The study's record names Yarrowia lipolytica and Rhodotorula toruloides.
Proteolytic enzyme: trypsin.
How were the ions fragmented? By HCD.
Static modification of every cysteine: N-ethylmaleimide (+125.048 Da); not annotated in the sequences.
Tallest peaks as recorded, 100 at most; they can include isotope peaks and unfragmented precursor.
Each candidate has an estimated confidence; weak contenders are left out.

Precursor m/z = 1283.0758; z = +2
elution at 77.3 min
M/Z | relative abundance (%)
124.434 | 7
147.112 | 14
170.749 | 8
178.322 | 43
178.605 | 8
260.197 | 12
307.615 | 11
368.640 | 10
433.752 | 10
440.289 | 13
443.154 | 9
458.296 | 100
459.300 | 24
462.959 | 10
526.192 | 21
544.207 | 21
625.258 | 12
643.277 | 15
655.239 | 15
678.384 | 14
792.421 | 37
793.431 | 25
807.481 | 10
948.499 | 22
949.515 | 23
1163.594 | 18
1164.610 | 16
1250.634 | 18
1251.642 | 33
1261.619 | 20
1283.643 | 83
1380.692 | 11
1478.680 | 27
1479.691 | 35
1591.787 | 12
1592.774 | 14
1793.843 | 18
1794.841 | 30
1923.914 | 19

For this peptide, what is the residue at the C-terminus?
Lysine, symbol K.

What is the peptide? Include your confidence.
{"VDCTVESDLCSSQGVNGYPTLK": "very high"}

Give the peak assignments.
- 147.112: y1 +K
- 260.197: y2 +L
- 458.296: y4 +PT
- 678.384: y6 +GY
- 792.421: y7 +N
- 948.499: y9 +GV
- 1163.594: y11 +SQ
- 1250.634: y12 +S
- 1478.680: y13 +C
- 1591.787: y14 +L
- 1793.843: y16 +SD
- 443.154: b3 +VDC
- 544.207: b4 +T
- 643.277: b5 +V
- 440.289: y4-H2O
- 526.192: b4-H2O
- 625.258: b5-H2O
- 459.300: y4 M+1
- 793.431: y7 M+1
- 1479.691: y13 M+1
- 1794.841: y16 M+1

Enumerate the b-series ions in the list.
b3, b4 and b5.

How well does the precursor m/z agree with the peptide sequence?
The calculated m/z comes out at 1283.0778, for an error of -1.6 ppm.

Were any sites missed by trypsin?
No site was missed.

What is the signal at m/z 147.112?
The identity of the m/z 147.112 peak is y1: the last residue (K), charge 1+.